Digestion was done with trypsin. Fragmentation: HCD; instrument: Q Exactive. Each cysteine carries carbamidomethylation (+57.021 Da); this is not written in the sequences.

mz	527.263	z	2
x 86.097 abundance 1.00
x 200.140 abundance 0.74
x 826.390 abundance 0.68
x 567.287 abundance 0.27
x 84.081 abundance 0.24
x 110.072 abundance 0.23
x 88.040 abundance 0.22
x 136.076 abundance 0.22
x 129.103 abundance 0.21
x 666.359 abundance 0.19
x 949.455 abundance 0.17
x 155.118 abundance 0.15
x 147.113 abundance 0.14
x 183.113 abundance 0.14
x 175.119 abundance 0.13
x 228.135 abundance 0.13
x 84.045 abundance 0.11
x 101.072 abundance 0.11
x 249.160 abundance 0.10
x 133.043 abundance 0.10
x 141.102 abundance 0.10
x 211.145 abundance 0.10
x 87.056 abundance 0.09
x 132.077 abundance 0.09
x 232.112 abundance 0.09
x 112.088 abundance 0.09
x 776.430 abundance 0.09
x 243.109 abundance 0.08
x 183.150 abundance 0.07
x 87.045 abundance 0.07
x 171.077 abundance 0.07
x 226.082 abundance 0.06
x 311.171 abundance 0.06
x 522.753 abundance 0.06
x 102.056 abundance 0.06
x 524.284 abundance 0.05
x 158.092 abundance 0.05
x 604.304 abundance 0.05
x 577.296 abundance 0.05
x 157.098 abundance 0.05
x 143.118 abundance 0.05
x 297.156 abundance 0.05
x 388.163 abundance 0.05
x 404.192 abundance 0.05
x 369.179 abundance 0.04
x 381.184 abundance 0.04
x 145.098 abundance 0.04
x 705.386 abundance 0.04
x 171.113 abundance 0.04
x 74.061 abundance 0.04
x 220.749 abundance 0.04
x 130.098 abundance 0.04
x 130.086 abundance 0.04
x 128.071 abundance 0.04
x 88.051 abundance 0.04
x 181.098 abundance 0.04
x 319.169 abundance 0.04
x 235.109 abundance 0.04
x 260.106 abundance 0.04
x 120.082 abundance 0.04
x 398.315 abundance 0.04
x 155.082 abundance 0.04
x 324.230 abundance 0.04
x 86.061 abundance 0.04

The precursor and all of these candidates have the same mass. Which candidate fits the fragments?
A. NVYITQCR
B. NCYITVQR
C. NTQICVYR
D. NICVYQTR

D, i.e. NICVYQTR. Looking at matched b and y ions, we get 1 for A, 1 for B, 1 for C and 6 for D.

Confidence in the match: good, 95%
Peak labels: 74.06 -> immonium T, 84.05 -> immonium Q-17, 86.10 -> immonium L/I, 87.06 -> a1, 101.07 -> immonium Q, 112.09 -> immonium R-17, 133.04 -> immonium C(cam), 136.08 -> immonium Y, 158.09 -> y1-17, 175.12 -> y1, 200.14 -> a2, 228.14 -> b2, 232.11 -> int. CV-28, 260.11 -> int. CV, 388.16 -> b3, 567.29 -> y4, 666.36 -> y5, 826.39 -> y6